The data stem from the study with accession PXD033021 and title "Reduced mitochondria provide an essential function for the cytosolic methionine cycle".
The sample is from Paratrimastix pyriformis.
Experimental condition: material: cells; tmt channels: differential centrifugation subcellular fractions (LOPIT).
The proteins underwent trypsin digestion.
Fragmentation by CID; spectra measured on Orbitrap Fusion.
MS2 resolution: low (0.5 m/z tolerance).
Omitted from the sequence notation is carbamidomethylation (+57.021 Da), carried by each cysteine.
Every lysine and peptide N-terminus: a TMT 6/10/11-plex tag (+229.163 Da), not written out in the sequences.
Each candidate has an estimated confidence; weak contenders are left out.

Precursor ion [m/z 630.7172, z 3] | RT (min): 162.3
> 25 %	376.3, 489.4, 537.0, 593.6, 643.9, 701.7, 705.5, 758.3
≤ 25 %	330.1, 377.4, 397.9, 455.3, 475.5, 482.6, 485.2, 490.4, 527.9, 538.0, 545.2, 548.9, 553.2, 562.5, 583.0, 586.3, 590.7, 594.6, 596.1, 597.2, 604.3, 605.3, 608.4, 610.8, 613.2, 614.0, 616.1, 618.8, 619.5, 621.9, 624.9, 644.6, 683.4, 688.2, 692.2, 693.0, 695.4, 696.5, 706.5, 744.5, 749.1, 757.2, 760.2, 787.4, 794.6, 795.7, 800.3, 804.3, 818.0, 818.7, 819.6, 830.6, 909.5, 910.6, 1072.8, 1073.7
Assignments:
| m/z | ion |
|---|---|
| 376.3 | y1 |
| 489.4 | y2 |
| 604.3 | y3 |
| 705.5 | y4 |
| 548.9 | y7^2+ |
| 485.2 | b3 |
| 695.4 | b5 |
| 794.6 | b6 |
| 397.9 | b6^2+ |
| 909.5 | b7 |
| 455.3 | b7^2+ |
| 1072.8 | b8 |
| 537.0 | b8^2+ |
| 593.6 | b9^2+ |
| 643.9 | b10^2+ |
| 701.7 | b11^2+ |
| 758.3 | b12^2+ |
| 624.9 | precursor-H2O^3+ |
| 377.4 | y1 isotope |
| 490.4 | y2 isotope |
| 605.3 | y3 isotope |
| 696.5 | b5 isotope |
| 706.5 | y4 isotope |
| 910.6 | b7 isotope |
Top hit: AALPIVDYLTDLK
Reliability: 0.99
Could also be: nothing close
Modifications: only the fixed ones | Elemental formula: C83[13C]8H150N16[15N]2O24 | Monoisotopic mass: 1889.1279 Da | Matched intensity: 75% | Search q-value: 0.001 | Organism: Paratrimastix pyriformis | Precursor neutral mass: 1889.130 Da | Peptide ends: one end was not made by the enzyme | Order taken from the database: A1-L3, P4-I5